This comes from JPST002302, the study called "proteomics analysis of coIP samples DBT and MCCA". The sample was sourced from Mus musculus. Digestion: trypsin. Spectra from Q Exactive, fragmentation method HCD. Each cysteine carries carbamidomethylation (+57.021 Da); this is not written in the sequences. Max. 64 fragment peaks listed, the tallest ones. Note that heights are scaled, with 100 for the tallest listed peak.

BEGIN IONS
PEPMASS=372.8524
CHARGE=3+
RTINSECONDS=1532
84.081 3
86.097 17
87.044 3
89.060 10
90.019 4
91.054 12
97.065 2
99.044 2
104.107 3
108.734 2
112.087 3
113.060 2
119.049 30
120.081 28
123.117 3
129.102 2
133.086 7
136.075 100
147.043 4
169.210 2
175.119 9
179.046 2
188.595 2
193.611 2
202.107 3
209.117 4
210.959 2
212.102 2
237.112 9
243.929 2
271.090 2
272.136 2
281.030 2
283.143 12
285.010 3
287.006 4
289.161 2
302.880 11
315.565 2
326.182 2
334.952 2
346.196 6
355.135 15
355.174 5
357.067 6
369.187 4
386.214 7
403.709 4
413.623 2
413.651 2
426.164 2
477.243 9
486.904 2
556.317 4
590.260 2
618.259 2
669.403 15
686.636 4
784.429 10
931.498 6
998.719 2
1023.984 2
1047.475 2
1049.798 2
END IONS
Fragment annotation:
175.12  y1 +R
289.16  y2 +N
386.21  y3 +P
193.61  y3^2
556.32  y5 +GL
669.40  y6 +L
403.71  y7^2 +D[Cation:Na]
477.24  y8^2 +F
272.14  y2-NH3
369.19  y3-NH3
283.14  a2
212.10  internal-PN
86.10  immonium L/I
112.09  immonium R-NH3
120.08  immonium F
136.08  immonium Y
Proposed sequence: YFDLGLPNR with a sodium ion in place of a proton (+21.982 Da); the site is not settled (0.90)
Protein: Isocitrate dehydrogenase [NADP], mitochondrial (Idh2, P54071)